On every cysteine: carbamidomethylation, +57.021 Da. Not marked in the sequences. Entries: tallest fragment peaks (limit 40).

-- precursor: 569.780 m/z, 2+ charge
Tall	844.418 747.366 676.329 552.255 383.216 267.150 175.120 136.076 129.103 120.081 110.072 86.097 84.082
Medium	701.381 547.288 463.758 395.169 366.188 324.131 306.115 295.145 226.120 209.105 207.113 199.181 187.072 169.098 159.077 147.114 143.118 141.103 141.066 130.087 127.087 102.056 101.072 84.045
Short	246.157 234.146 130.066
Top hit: FFPAEANGGTK
Conf.: 99%
Modifications: none | Elemental formula: C52H75N13O16 | Order not fixed by the main ion series: A6-T10
Annotation:
* 84.045 = imm(E-H2O)
* 84.082 = imm(K-NH3)
* 102.056 = imm(E)
* 120.081 = imm(F)
* 129.103 = y1-H2O
* 130.087 = y1-NH3
* 141.066 = internal-GT-H2O
* 141.103 = internal-PA-CO
* 147.114 = y1
* 159.077 = internal-GT
* 169.098 = internal-PA
* 267.150 = a2
* 295.145 = b2
* 547.288 = y6
* 676.329 = y7
* 747.366 = y8
* 844.418 = y9

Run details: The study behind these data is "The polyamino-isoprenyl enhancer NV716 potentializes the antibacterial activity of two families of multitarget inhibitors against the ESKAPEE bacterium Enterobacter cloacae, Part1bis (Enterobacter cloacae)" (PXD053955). The analysed material came from Enterobacter cloacae. Sample conditions: strain: ATCC 23355; material: cell lysate; extract: streptavidin enrichment of click-labelled proteins. The peptides come from proteins digested with trypsin. MS used: Q Exactive Plus. Fragment peaks have been charge-reduced to 1+ wherever their charge could be determined.